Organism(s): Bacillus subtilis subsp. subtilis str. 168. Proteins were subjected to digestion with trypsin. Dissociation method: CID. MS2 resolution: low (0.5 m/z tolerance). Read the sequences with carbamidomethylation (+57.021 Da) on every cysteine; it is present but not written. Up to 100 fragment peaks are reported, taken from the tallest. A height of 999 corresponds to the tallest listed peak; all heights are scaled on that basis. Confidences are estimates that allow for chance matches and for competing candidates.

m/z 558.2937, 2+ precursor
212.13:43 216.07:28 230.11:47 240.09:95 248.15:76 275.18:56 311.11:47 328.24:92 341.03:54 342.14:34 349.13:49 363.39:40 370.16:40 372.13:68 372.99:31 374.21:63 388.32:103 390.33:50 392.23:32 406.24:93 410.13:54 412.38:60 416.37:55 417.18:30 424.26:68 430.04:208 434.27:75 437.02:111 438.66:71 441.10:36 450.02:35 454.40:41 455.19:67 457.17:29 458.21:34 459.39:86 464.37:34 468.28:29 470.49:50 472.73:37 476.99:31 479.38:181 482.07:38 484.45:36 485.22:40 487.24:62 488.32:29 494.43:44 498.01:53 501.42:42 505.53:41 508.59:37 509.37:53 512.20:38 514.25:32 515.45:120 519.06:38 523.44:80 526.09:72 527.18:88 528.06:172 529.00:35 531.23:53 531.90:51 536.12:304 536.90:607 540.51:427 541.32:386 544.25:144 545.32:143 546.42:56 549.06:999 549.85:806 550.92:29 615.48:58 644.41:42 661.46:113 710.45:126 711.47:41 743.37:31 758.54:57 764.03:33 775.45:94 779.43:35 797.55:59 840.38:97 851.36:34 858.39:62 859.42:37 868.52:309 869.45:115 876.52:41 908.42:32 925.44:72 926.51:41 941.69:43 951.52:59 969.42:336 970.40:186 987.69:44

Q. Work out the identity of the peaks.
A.
y2 +TK 248.15
y4 +SA 406.24
y6 +VR 661.46
y7 +N 775.45
y8 +T 876.52
b2 +(pyro)-QQ 240.09
b4 +TN 455.19
b6 +VR 710.45
b8 +SA 868.52
b9 +T 969.42
y5-18 544.25
b4-18 437.02
b5-18 536.12
b7-18 779.43
b9-18 951.52
a2 212.13
y7^2+ or y4-18 388.32
p-18^2+ 549.06
b6 isotope 711.47
b8 isotope 869.45
b9 isotope 970.40

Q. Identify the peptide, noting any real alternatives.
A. (pyro)-QQTNVRSATK 0.99